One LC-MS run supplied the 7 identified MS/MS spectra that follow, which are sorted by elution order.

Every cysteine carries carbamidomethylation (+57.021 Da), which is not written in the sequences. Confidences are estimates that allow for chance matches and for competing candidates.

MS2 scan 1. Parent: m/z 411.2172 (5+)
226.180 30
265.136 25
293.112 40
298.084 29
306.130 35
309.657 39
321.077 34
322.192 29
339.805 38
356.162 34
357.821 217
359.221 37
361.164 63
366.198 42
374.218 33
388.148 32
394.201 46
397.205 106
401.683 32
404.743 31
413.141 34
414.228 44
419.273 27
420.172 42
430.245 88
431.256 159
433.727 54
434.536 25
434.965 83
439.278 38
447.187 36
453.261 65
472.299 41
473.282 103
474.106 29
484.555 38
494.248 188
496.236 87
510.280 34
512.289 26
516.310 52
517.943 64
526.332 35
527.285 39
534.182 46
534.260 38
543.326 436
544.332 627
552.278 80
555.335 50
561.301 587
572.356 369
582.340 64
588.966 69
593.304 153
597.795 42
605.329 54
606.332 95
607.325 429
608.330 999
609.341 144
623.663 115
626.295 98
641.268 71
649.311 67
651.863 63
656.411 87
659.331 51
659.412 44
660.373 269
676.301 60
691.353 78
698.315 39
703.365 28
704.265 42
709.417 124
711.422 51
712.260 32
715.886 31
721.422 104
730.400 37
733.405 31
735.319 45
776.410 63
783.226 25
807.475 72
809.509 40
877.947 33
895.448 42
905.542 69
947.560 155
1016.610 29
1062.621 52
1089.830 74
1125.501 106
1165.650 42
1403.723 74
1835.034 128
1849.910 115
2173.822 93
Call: IANSDSYHMKPVHVVQAR - fairly high, 90%
Assigned peaks:
* 572.356 = y(5)
* 494.248 = b(13)^3+
* 709.417 = y(6)
* 1849.910 = y(16)-H2O
* 473.282 = y(4)
* 905.542 = y(8)
* 453.261 = y(8)^2+
* 517.943 = y(13)^3+
* 776.410 = y(13)^2+
* 555.335 = y(5)-NH3
* 895.448 = b(16)-NH3^2+
* 374.218 = y(3)
* 404.743 = y(7)^2+
* 1016.610 = y(9)-NH3

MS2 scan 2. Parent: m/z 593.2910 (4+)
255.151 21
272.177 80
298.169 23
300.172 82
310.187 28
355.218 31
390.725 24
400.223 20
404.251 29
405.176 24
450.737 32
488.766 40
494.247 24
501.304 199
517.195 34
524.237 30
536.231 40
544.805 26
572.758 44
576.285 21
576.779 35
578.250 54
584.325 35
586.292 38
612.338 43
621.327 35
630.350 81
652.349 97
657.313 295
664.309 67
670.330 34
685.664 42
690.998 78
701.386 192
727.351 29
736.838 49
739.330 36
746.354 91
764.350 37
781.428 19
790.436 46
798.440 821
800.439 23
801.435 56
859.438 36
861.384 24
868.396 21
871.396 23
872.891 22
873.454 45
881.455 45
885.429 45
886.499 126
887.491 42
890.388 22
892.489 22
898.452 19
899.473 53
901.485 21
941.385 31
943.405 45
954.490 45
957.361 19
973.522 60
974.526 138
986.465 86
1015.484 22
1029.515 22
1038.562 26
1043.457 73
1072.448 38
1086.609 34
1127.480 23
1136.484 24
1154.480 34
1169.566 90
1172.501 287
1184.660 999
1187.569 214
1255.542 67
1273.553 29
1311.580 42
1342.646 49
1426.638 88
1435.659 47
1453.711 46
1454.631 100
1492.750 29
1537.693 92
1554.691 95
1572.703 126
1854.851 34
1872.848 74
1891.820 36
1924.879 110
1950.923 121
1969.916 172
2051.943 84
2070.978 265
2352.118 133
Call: WLTPEEEKAEEETPAEPEKK - fairly high, 90%
Assigned peaks:
* 798.440 = y(7)
* 657.313 = y(17)^3+
* 2070.978 = y(18)
* 501.304 = y(4)
* 701.386 = y(6)
* 1969.916 = y(17)
* 1572.703 = b(13)
* 1454.631 = b(12)-NH3
* 1554.691 = b(13)-H2O
* 300.172 = b(2)
* 630.350 = y(5)
* 272.177 = a(2)
* 690.998 = y(18)^3+
* 1872.848 = y(16)
* 899.473 = y(8)
* 612.338 = y(5)-H2O
* 670.330 = y(12)-H2O^2+
* 1854.851 = y(16)-H2O
* 524.237 = internal PAEPE
* 404.251 = y(3)

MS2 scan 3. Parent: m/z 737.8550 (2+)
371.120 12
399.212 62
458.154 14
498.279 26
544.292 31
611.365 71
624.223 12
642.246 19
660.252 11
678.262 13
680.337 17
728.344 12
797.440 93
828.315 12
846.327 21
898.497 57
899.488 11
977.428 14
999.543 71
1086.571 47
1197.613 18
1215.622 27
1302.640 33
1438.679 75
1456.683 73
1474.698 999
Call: DGSESTTWLVSHR - high, 99%
Assigned peaks:
* 1474.698 = parent
* 797.440 = y(6)
* 999.543 = y(8)
* 611.365 = y(5)
* 399.212 = y(3)
* 898.497 = y(7)
* 1086.571 = y(9)
* 1302.640 = y(11)
* 1215.622 = y(10)
* 498.279 = y(4)
* 846.327 = b(8)-H2O
* 1197.613 = y(10)-H2O
* 680.337 = y(12)^2+
* 458.154 = b(5)-H2O
* 977.428 = b(9)
* 678.262 = b(7)
* 371.120 = b(4)-H2O
* 660.252 = b(7)-H2O

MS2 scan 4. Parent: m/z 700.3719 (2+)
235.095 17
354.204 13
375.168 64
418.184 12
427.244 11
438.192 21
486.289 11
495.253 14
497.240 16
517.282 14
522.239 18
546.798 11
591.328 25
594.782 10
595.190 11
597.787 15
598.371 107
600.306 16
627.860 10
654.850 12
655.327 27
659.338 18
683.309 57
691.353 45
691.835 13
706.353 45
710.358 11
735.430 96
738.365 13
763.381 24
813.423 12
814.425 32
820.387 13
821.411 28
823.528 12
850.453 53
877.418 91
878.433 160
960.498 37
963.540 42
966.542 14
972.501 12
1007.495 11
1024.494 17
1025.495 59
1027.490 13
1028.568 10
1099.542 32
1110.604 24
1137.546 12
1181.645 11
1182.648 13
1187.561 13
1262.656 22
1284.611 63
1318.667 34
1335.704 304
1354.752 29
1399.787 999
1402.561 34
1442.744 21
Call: M[Oxidation]AAFLDHPNIVR - fairly high, 90%
Assigned peaks:
* 598.371 = y(5)
* 735.430 = y(6)
* 850.453 = y(7)
* 691.353 = parent-H2O^2+
* 963.540 = y(8)
* 591.328 = y(10)^2+
* 1110.604 = y(9)
* 1182.648 = y(10) M+1
* 546.798 = y(9)-H2O^2+
* 1181.645 = y(10)

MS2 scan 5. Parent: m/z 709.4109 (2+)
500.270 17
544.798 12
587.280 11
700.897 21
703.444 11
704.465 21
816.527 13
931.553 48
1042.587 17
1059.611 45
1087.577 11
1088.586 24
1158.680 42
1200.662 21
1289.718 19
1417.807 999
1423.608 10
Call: KMVQDLSTIAIAK - high, 99%
Assigned peaks:
* 931.553 = y(9)
* 1059.611 = y(10)
* 1158.680 = y(11)
* 700.897 = parent-NH3^2+
* 1200.662 = b(11)
* 1289.718 = y(12)
* 1042.587 = y(10)-NH3
* 500.270 = b(9)-NH3^2+
* 816.527 = y(8)
* 703.444 = y(7)
* 1087.577 = b(10)

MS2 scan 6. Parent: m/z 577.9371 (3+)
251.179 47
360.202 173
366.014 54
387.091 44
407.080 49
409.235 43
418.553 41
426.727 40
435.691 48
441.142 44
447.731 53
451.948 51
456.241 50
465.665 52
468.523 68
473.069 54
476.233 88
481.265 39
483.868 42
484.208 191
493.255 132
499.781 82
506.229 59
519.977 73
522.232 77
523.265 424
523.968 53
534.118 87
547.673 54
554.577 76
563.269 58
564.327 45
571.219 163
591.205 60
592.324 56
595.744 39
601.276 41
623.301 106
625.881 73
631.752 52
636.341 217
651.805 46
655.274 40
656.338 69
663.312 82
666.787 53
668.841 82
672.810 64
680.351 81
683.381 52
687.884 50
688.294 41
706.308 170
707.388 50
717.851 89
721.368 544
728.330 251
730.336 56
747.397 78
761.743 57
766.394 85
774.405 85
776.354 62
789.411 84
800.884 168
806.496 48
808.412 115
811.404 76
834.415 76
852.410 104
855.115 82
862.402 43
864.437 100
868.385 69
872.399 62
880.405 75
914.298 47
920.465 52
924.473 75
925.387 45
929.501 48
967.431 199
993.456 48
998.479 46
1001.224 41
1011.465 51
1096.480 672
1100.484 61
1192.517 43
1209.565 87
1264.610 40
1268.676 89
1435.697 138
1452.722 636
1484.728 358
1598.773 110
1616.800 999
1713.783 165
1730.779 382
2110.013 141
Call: NHQLVEMDELYGGAR - fairly high, 90%
Assigned peaks:
* 1096.480 = b(9)
* 721.368 = b(6)
* 523.265 = y(5)
* 967.431 = b(8)
* 360.202 = y(4)
* 800.884 = y(14)-NH3^2+
* 493.255 = b(4)
* 852.410 = b(7)
* 476.233 = b(4)-NH3
* 1209.565 = b(10)
* 592.324 = b(5)
* 1011.465 = y(9)
* 993.456 = y(9)-H2O
* 564.327 = a(5)

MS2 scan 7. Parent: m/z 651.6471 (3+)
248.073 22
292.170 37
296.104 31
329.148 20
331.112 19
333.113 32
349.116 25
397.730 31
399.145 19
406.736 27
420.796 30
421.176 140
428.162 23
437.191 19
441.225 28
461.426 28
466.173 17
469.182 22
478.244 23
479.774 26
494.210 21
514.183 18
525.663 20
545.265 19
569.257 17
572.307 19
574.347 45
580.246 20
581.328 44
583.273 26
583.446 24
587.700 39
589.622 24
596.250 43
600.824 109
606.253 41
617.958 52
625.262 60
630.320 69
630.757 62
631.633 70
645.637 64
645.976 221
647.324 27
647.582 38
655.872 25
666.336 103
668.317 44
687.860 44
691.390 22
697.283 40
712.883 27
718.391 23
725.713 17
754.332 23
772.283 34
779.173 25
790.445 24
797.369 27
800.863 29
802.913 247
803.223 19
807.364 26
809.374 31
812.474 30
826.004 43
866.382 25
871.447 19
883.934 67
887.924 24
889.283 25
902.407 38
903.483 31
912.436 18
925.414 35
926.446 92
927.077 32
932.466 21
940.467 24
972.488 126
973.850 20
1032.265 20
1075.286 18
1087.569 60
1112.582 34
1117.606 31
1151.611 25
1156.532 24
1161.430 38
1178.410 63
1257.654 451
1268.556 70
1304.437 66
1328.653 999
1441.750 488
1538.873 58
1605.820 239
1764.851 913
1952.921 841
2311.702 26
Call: TSCYLAGLDCHTLGISGK - fairly high, 90%
Assigned peaks:
* 1328.653 = y(13)
* 1764.851 = y(16)
* 1952.921 = parent
* 1441.750 = y(14)
* 802.913 = y(15)^2+
* 645.976 = parent-NH3^3+
* 972.488 = y(9)
* 926.446 = y(17)^2+
* 645.637 = parent-H2O^3+
* 630.757 = b(11)-H2O^2+
* 625.262 = b(5)
* 574.347 = y(6)
* 397.730 = y(8)-H2O^2+
* 812.474 = y(8)
* 406.736 = y(8)^2+
* 866.382 = b(16)-H2O^2+
* 349.116 = b(3)
* 478.244 = y(9)-NH3^2+
* 331.112 = b(3)-H2O
* 399.145 = internal CHT

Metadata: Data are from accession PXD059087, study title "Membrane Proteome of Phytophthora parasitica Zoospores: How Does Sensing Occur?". Origin (species): Phytophthora nicotianae. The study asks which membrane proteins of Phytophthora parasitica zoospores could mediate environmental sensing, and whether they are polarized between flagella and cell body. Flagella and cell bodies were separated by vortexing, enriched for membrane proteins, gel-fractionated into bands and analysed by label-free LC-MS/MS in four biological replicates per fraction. Recorded for this sample: material: zoospore flagella membrane fraction; time: zoospore stage; medium: V8 liquid medium, then 2% water agar for 7 days, zoospores released in water; extract: membrane-enriched (Mem-PER), SDS-PAGE gel band in-gel tryptic digest. The protein sample was treated with trypsin for digestion. The instrument was timsTOF Pro.